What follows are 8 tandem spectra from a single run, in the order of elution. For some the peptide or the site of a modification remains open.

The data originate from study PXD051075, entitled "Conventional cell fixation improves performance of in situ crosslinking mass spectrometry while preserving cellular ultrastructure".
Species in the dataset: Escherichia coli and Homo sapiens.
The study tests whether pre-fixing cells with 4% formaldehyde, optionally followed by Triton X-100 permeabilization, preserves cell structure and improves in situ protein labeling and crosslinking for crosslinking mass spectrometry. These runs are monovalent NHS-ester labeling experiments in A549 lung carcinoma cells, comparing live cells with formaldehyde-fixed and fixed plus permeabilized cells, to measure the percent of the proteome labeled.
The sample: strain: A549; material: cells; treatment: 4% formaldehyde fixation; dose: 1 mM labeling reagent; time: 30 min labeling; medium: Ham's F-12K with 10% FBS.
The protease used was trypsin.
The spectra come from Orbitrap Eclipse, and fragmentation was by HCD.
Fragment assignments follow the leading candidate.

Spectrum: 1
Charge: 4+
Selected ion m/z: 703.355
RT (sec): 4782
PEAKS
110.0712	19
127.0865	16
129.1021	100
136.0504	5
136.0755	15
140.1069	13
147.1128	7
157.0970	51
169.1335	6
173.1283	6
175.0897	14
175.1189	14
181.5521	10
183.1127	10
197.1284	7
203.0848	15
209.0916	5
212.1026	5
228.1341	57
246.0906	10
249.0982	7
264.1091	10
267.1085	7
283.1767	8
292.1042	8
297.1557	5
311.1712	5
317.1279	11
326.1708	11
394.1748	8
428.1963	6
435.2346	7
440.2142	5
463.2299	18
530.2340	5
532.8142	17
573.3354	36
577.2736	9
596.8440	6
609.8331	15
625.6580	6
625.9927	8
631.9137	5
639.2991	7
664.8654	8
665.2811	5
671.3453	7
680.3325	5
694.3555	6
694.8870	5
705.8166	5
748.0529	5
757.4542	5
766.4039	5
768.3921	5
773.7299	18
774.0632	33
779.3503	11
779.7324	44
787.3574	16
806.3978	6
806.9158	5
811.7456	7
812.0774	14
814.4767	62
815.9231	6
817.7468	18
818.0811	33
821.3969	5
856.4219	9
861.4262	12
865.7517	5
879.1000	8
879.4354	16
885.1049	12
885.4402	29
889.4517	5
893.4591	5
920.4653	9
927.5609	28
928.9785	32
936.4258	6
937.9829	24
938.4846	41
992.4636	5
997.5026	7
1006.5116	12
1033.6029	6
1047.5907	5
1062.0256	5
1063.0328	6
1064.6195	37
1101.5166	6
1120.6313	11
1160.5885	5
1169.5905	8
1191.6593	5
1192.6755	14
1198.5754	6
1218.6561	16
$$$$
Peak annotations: 110.07 -> imm. H, 129.10 -> a(2)+, 157.10 -> b(2)+, 169.13 -> int(PV-CO), 175.09 -> int(AM-CO), 175.12 -> y(1)+, 197.13 -> int(PV), 203.08 -> int(AM), 212.10 -> int(NP), 228.13 -> b(3)+, 246.09 -> int(MN), 249.10 -> int(EH-H2O), 267.11 -> int(EH), 311.17 -> int(NPV), 317.13 -> int(AMN), 326.17 -> int(PVE), 440.21 -> int(NPVE), 463.23 -> int(PVEH), 530.23 -> int(PFGGGN), 532.81 -> y(9)++, 573.34 -> y(5)+, 596.84 -> y(10)++, 625.66 -> y(17)+++, 625.99 -> y(17)+++ iso1, 671.35 -> y(18)+++, 757.45 -> y(6)+, 779.73 -> y(21)+++, 806.92 -> y(15)-H2O++, 814.48 -> y(7)+, 815.92 -> y(15)++, 817.75 -> y(22)+++, 818.08 -> y(22)+++ iso1, 861.43 -> y(23)+++, 879.10 -> b(25)+++, 879.44 -> b(25)+++ iso1, 885.10 -> y(24)+++, 885.44 -> y(24)+++ iso1, 889.45 -> y(16)++, 927.56 -> y(8)+, 928.98 -> y(17)-H2O++, 937.98 -> y(17)++, 938.48 -> y(17)++ iso1, 997.50 -> y(18)-H2O++, 1006.51 -> y(18)++, 1047.59 -> y(9)-NH3+, 1062.03 -> y(19)-H2O++, 1064.62 -> y(9)+, 1160.59 -> y(21)-NH3++, 1192.68 -> y(10)+
Candidates, best first:
1. GVAMNPVEHPFGGGNH(ox)QHIGK(prop)PSTIR selected as M+1, 0.40
Precursor neutral mass: 2809.391 Da (M+1 peak)

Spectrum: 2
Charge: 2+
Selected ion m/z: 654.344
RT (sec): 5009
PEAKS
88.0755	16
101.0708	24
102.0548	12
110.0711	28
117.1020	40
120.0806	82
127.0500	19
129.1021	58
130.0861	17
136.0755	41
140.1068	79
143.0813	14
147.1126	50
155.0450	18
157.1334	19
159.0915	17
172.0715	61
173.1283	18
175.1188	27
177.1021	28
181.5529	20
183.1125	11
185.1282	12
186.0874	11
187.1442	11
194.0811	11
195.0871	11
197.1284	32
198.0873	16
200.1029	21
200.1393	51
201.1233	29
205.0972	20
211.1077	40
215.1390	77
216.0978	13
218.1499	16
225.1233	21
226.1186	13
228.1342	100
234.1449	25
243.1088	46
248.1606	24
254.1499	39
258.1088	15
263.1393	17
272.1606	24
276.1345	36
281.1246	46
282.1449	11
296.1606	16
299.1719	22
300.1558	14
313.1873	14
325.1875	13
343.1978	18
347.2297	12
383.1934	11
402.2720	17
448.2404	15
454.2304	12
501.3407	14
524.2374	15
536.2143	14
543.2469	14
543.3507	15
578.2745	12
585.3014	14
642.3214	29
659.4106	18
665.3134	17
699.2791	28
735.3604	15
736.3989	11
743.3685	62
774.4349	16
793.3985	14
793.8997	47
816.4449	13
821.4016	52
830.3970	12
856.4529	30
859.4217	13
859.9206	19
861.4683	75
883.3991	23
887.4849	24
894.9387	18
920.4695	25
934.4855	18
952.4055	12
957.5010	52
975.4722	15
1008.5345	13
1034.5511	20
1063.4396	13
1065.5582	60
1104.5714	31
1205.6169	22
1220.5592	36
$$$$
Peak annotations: 101.07 -> imm. Q, 102.05 -> a(1)+, 120.08 -> imm. F, 129.10 -> y(1)-H2O+, 130.09 -> y(1)-NH3+, 147.11 -> y(1)+, 215.14 -> a(2)+, 225.12 -> b(2)-H2O+, 234.14 -> y(2)+, 272.16 -> a(3)+, 282.14 -> b(3)-H2O+, 300.16 -> b(3)+, 347.23 -> y(3)+, 659.41 -> y(5)+, 774.43 -> y(6)+, 861.47 -> y(7)+, 1008.53 -> y(8)+, 1065.56 -> y(9)+
Candidates, best first:
1. EIGFSDK(prop)QISK, 0.90
Protein match: Carbamoyl-phosphate synthase [ammonia], mitochondrial (CPS1, P31327)
Position in protein: 909-919
Precursor neutral mass: 1306.673 Da

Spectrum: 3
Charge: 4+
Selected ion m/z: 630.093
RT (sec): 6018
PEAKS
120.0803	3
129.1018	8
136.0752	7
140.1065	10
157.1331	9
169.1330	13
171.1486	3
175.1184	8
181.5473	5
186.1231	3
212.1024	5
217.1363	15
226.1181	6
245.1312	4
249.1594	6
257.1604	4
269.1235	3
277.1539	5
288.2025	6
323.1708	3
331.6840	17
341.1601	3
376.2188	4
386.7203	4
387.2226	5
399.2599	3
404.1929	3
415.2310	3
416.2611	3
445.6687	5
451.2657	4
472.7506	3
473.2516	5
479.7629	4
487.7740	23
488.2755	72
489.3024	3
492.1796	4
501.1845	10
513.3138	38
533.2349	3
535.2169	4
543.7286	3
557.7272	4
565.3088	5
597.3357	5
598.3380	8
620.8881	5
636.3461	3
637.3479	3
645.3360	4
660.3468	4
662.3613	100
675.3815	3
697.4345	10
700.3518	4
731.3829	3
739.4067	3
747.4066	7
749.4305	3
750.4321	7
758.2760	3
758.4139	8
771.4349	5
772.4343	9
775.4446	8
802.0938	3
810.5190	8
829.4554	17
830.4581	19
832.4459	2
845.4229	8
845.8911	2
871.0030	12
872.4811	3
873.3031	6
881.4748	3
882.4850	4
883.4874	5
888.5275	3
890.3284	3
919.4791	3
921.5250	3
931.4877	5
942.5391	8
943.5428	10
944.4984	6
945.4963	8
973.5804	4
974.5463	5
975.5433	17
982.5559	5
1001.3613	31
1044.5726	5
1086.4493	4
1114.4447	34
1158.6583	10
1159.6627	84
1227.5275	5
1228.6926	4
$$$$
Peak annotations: 136.08 -> imm. Y, 175.12 -> y(1)+, 217.14 -> a(2)+, 245.13 -> b(2)+, 257.16 -> y(4)++, 416.26 -> y(3)+, 513.31 -> y(4)+, 697.43 -> y(5)+, 739.41 -> y(18)+++, 758.41 -> y(19)+++, 802.09 -> y(20)+++, 810.52 -> y(6)+, 845.42 -> b(15)-H2O++, 871.00 -> y(14)++, 921.53 -> y(15)++, 973.58 -> y(7)+
Candidates, best first:
1. IMGPNYTPGKKEDLYLK(prop)PIQR, 0.90
Protein match: Elongation factor 2 (EEF2, P13639)
Position in protein: 429-449
Precursor neutral mass: 2516.343 Da

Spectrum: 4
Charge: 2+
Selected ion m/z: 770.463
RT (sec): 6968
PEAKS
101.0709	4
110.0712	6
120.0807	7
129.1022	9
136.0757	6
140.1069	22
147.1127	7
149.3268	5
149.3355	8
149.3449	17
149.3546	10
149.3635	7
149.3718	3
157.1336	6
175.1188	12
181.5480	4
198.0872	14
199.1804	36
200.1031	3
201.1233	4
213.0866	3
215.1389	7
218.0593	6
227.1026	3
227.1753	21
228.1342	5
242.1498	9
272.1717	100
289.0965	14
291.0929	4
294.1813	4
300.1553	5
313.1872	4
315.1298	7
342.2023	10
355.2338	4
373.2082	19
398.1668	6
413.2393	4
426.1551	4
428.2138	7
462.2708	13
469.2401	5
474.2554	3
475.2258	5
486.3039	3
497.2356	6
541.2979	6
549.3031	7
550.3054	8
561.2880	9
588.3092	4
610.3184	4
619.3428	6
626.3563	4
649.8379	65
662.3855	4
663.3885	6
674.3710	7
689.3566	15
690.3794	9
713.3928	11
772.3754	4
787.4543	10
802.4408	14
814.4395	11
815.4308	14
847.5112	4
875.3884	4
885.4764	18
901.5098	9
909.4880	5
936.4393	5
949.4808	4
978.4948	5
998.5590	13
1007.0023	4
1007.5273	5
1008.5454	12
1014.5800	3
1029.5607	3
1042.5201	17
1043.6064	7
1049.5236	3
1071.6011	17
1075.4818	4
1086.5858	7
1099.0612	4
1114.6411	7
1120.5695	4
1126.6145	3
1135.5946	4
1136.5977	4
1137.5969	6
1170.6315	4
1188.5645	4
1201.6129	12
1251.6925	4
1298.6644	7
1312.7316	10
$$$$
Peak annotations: 129.10 -> y(1)-H2O+, 147.11 -> y(1)+, 199.18 -> a(2)+, 227.18 -> b(2)+, 373.21 -> y(3)+, 474.26 -> y(4)+, 561.29 -> y(5)+, 674.37 -> y(6)+, 787.45 -> y(7)+, 1014.58 -> y(9)+, 1071.60 -> y(10)+
Candidates, best first:
1. LLGK(prop)GNIIISTPEK selected as M+1, 0.75
Precursor neutral mass: 1538.911 Da (M+1 peak)

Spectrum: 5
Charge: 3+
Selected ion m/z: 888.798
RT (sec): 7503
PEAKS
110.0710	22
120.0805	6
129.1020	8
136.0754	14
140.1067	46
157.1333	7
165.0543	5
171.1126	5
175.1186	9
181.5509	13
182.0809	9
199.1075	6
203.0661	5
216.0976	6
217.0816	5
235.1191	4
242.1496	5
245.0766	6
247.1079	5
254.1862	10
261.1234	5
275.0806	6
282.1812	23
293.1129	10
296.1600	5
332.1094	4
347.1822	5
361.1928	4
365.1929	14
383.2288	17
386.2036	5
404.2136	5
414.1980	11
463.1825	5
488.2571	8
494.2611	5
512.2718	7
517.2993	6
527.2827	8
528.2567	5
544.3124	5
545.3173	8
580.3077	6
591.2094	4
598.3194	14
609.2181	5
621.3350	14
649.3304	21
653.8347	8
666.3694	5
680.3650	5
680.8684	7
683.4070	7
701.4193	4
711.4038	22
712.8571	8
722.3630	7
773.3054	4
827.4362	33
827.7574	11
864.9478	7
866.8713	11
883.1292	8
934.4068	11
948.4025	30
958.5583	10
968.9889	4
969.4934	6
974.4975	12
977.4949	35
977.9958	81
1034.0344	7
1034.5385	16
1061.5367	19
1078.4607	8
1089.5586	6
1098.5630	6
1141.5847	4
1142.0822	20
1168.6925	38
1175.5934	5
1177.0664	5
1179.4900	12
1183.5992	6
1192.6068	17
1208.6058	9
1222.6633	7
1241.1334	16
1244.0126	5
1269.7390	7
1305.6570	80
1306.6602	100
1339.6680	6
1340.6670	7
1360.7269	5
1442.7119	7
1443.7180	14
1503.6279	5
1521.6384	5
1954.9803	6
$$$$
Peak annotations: 110.07 -> imm. H, 120.08 -> imm. F, 157.13 -> a(1)+, 175.12 -> y(1)+, 254.19 -> a(2)+, 282.18 -> b(2)+, 383.23 -> b(3)+, 414.20 -> int(PTSQ), 488.26 -> y(4)+, 512.27 -> int(PETK(prop)), 527.28 -> int(PTSQI), 580.31 -> b(5)-H2O+, 598.32 -> b(5)+, 649.33 -> int(PETK(prop)H), 680.37 -> b(11)++, 680.87 -> b(11)++ iso1, 683.41 -> a(6)+, 711.40 -> b(6)+, 712.86 -> y(12)-H2O++, 827.44 -> y(7)+, 883.13 -> precursor-NH3+++, 968.99 -> y(16)-NH3++, 969.49 -> y(16)-NH3++ iso1, 974.50 -> y(8)+, 977.49 -> y(16)++, 1034.03 -> y(17)++, 1034.54 -> y(17)++ iso1, 1061.54 -> y(9)+, 1089.56 -> y(18)-NH3++, 1141.58 -> y(19)++, 1183.60 -> y(20)-NH3++, 1208.61 -> y(10)+, 1222.66 -> b(10)+, 1305.66 -> y(11)+, 1306.66 -> y(11)+ iso1, 1442.71 -> y(12)+
Candidates, best first:
1. K(prop)PTSQIPETK(prop)HPFSFPLENQAR, 0.90
Protein match: Myb-binding protein 1A (MYBBP1A, Q9BQG0)
Position in protein: 489-510
Precursor neutral mass: 2663.372 Da

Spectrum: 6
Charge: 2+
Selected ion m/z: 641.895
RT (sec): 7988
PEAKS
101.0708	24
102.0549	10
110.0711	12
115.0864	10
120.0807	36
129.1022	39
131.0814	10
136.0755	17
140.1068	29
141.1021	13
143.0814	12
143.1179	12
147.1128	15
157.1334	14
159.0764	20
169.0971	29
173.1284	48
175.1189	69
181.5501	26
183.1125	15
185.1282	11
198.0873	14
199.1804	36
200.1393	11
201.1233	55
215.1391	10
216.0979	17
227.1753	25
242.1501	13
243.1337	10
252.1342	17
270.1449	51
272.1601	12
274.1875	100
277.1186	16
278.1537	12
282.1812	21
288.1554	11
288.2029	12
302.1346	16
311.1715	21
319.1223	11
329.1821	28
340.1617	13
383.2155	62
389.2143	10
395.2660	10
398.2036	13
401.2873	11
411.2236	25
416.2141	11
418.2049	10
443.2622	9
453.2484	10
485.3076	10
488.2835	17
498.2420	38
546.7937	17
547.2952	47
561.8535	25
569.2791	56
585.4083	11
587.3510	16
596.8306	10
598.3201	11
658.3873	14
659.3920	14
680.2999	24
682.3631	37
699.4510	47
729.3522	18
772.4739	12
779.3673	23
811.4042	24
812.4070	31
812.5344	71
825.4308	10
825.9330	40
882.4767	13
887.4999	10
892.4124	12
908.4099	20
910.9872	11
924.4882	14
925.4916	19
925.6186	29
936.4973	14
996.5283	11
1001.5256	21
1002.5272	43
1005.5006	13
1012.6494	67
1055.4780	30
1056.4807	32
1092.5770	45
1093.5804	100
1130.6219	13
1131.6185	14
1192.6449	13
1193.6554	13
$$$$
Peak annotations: 101.07 -> imm. Q, 115.09 -> a(2)+, 143.08 -> b(2)+, 175.12 -> y(1)+, 288.20 -> y(2)+, 340.16 -> b(4)-H2O+, 401.29 -> y(3)+, 453.25 -> b(5)-H2O+, 561.85 -> y(9)-H2O++, 585.41 -> y(4)+, 699.45 -> y(5)+, 812.53 -> y(6)+, 925.62 -> y(7)+, 1012.65 -> y(8)+
Candidates, best first:
1. AAQSLLNK(prop)LIR, 0.90
Precursor neutral mass: 1281.775 Da

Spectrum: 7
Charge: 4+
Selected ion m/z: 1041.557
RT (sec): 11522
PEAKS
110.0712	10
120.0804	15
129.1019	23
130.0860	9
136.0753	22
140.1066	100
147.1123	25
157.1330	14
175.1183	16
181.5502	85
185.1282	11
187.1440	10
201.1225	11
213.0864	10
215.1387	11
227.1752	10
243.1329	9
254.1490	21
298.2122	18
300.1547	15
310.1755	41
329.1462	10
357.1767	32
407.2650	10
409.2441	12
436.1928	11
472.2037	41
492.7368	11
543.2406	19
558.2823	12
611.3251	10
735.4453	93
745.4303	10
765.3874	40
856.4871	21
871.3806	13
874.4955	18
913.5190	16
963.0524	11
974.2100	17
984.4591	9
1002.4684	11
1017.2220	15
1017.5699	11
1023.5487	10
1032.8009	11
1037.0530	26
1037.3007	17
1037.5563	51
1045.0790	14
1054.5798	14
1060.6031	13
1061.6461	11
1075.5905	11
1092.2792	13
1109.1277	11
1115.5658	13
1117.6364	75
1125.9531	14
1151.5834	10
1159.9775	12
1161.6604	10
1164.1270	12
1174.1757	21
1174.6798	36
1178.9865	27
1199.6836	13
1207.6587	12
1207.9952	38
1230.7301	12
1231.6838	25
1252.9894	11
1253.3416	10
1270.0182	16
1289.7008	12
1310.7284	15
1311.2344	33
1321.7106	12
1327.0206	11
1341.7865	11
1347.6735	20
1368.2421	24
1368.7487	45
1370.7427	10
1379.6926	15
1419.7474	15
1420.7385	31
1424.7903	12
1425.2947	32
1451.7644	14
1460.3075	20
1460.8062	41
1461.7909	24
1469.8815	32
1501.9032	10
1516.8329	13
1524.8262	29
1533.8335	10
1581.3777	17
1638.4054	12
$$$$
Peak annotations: 129.10 -> y(1)-H2O+, 130.09 -> y(1)-NH3+, 136.08 -> imm. Y, 147.11 -> y(1)+, 300.15 -> int(ALD), 310.18 -> y(2)+, 357.18 -> int(LQD), 409.24 -> y(3)+, 436.19 -> b(9)-H2O++, 492.74 -> b(10)-H2O++, 558.28 -> b(11)++, 735.45 -> y(12)++, 745.43 -> y(19)+++, 871.38 -> b(9)-H2O+, 1037.05 -> precursor-H2O++++, 1037.30 -> precursor-NH3++++, 1037.56 -> precursor-NH3++++ iso1, 1054.58 -> y(27)+++, 1060.60 -> y(18)-NH3++, 1092.28 -> y(28)+++, 1109.13 -> y(19)-NH3++, 1115.57 -> b(11)+, 1117.64 -> y(19)++, 1125.95 -> y(29)+++, 1174.18 -> y(20)++, 1174.68 -> y(20)++ iso1, 1207.66 -> y(32)+++, 1208.00 -> y(32)+++ iso1, 1230.73 -> y(21)++, 1310.73 -> y(22)++, 1311.23 -> y(22)++ iso1, 1341.79 -> y(11)+, 1347.67 -> b(25)++, 1368.24 -> y(23)++, 1368.75 -> y(23)++ iso1, 1424.79 -> y(24)++, 1425.29 -> y(24)++ iso1, 1460.31 -> y(25)++, 1460.81 -> y(25)++ iso1, 1469.88 -> y(12)+, 1524.83 -> y(26)++, 1581.38 -> y(27)++
Candidates, best first:
1. K(cam)DGNASGTTLLEALDC(cam)ILPPTRPTDKPLRLPLQDVYK, 0.25
2. KD(cam)GNASGTTLLEALDC(cam)ILPPTRPTDKPLRLPLQDVYK, 0.10
The doubt is over which residue is modified.
Precursor neutral mass: 4162.199 Da

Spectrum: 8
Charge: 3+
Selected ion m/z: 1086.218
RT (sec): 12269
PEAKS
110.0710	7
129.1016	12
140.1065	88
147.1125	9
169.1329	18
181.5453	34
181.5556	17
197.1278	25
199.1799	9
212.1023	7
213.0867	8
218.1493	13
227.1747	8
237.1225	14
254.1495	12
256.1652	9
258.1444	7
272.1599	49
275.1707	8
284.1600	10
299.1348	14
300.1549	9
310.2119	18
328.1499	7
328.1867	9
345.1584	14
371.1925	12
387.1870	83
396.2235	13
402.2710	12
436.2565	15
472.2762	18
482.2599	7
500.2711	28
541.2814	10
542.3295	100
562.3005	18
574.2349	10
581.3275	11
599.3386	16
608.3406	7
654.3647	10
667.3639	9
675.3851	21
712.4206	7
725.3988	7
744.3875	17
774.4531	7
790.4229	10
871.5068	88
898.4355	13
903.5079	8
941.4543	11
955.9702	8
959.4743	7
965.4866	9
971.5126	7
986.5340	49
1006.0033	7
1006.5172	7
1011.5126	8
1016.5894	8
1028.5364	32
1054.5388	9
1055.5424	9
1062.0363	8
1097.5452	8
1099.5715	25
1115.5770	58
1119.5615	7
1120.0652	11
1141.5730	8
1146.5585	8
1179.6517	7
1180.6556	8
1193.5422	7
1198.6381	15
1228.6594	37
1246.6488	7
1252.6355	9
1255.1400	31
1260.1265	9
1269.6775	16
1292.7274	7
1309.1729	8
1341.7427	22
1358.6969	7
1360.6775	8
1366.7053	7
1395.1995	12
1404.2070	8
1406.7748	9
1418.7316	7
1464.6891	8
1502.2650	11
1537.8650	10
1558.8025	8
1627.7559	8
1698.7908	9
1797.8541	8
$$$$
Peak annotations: 129.10 -> y(1)-H2O+, 147.11 -> y(1)+, 212.10 -> b(3)-H2O+, 258.14 -> y(2)-NH3+, 275.17 -> y(2)+, 371.19 -> int(DAK(prop)), 396.22 -> int(PGLQ), 541.28 -> y(11)-H2O++, 542.33 -> y(5)+, 574.23 -> int(PMVMD), 744.39 -> y(7)+, 941.45 -> b(9)-H2O+, 959.47 -> b(9)+, 971.51 -> y(9)+, 1011.51 -> y(10)-NH3+, 1028.54 -> y(10)+, 1054.54 -> b(10)-H2O+, 1055.54 -> b(10)-H2O+ iso1, 1099.57 -> y(11)+, 1141.57 -> b(11)-H2O+, 1198.64 -> y(12)+, 1269.68 -> y(13)+
Candidates, best first:
1. AASDELSK(prop)TISPMVMDAK(prop)AVAGNISDPGLQK, 0.40
Precursor neutral mass: 3255.632 Da